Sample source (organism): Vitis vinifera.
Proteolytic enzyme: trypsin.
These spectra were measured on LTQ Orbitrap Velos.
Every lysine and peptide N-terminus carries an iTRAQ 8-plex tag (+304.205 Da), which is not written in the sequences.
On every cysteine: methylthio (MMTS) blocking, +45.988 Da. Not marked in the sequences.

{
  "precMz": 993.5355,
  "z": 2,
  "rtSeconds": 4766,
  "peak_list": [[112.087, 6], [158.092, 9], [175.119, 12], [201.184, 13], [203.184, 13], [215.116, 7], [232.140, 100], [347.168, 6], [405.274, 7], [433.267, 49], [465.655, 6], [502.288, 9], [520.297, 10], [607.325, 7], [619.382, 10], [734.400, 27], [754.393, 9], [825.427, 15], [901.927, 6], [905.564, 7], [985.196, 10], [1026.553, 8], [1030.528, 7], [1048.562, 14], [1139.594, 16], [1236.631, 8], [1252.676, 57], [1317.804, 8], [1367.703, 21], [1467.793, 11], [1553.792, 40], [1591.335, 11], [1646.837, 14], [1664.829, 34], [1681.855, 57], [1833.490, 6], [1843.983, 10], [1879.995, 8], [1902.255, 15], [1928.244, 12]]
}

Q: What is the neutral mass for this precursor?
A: 1985.056 Da, the result of (m/z minus 1.00728) times 2.

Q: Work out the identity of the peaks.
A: 175.119 -> y1 +R | 232.140 -> y2 +G | 347.168 -> y3 +D | 607.325 -> y5 +LF | 754.393 -> y6 +F | 825.427 -> y7 +A | 1139.594 -> y10 +NSI | 1252.676 -> y11 +L | 1367.703 -> y12 +D | 1553.792 -> y14 +SV | 433.267 -> b1 +Q | 520.297 -> b2 +S | 619.382 -> b3 +V | 734.400 -> b4 +D | 1048.562 -> b7 +LNS | 158.092 -> y1-NH3 | 215.116 -> y2-NH3 | 502.288 -> b2-H2O | 1030.528 -> b7-H2O | 405.274 -> a1 | 112.087 -> immonium R-NH3

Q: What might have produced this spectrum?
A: {"QSVDLNSIAFLFDGR": 0.99}

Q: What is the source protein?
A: Small ubiquitin-related modifier 1 (SUMO1_1, A0A438CJ95), residues 105 to 119 (shared; other genes: 2).

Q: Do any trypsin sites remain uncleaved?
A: There are none.

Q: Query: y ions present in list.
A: y1, y2, y3, y5, y6, y7, y10, y11, y12 and y14.

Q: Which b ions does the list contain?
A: b1, b2, b3, b4 and b7.